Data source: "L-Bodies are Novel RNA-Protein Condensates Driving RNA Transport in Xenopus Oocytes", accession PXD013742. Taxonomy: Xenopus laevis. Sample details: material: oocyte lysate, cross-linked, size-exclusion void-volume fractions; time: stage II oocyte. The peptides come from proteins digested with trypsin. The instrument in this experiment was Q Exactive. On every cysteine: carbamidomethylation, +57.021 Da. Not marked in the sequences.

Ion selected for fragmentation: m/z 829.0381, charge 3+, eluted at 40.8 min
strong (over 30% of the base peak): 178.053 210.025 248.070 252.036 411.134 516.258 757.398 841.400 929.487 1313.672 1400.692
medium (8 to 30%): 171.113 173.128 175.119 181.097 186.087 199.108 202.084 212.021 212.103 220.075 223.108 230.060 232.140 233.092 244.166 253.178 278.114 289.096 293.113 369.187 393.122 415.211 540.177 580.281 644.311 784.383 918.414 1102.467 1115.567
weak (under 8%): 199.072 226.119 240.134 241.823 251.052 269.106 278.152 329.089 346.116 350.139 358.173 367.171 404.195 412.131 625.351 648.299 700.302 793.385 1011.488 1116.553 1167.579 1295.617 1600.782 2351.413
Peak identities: 278.152 [y2 +MK] | 415.211 [y3 +H] | 516.258 [y4 +T] | 644.311 [y5 +Q] | 757.398 [y6 +L] | 929.487 [y8 +TA] | 1115.567 [y9 +W] | 1313.672 [y11 +PT] | 1400.692 [y12 +S] | 248.070 [b2 +CS] | 411.134 [b3 +Y] | 540.177 [b4 +E] | 230.060 [b2-H2O] | 393.122 [b3-H2O] | 220.075 [a2] | 346.116 [GCQ internal] | 367.171 [QTH internal]
Best hit: CSYEGCQTVSPTWTALQTHMK
Probability correct: 0.99
Chemical formula: C105H161N29O35S3 | Error: +2.1 ppm | Explained intensity: 37% | Neutral mass: 2484.092 Da